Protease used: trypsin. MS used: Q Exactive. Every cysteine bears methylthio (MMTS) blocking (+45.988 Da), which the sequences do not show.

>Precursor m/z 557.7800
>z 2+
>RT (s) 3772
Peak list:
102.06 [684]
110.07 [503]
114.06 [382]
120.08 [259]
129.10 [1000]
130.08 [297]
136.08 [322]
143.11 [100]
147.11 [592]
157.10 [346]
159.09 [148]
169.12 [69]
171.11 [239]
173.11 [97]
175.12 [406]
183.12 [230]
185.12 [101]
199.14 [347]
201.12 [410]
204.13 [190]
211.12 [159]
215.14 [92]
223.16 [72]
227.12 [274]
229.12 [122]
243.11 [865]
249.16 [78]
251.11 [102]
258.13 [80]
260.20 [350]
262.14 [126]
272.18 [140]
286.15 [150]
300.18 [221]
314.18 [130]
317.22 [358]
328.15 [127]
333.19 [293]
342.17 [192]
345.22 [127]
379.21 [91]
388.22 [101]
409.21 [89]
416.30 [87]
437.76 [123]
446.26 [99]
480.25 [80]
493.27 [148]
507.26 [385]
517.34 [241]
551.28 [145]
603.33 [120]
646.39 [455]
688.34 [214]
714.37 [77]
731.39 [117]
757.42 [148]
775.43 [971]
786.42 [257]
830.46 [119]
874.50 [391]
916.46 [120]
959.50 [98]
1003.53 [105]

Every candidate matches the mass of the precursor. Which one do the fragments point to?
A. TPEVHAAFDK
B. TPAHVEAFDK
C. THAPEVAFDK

Candidate A: TPEVHAAFDK.

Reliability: near certain, 99%
Identified fragments: 129.10 is y1-H2O, 102.06 is E immonium, 147.11 is y1, 110.07 is H immonium, 507.26 is y9++, 120.08 is F immonium, 171.11 is a2, 688.34 is y6, 551.28 is y5, 328.15 is b3, 262.14 is y2, 916.46 is y8, 409.21 is y3, 480.25 is y4